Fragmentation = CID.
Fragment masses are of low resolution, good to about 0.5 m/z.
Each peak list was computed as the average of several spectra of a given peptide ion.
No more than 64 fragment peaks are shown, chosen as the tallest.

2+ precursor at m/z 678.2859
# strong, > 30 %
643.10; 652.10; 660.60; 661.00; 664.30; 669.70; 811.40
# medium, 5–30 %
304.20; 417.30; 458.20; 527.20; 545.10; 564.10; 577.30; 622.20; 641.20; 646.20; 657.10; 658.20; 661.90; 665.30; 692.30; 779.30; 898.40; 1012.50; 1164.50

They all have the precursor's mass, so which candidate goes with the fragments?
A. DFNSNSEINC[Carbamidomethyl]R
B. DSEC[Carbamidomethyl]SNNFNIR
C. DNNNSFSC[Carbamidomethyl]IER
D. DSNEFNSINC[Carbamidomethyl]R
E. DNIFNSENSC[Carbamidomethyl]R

Candidate C: DNNNSFSC[Carbamidomethyl]IER. Count the b and y ions that match: 1 for A, 1 for B, 12 for C, 1 for D and 2 for E.

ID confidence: very high
Peak annotations: prec-H2O²⁺ (669.70), y5 (664.30), y6 (811.40), y4 (577.30), y7 (898.40), y5 13C (665.30), y8 (1012.50), y2 (304.20), b6 (692.30), y9²⁺ (564.10), y3 (417.30), b10-NH3 (1164.50), b7 (779.30), b4 (458.20), b5 (545.10), b5-H2O (527.20)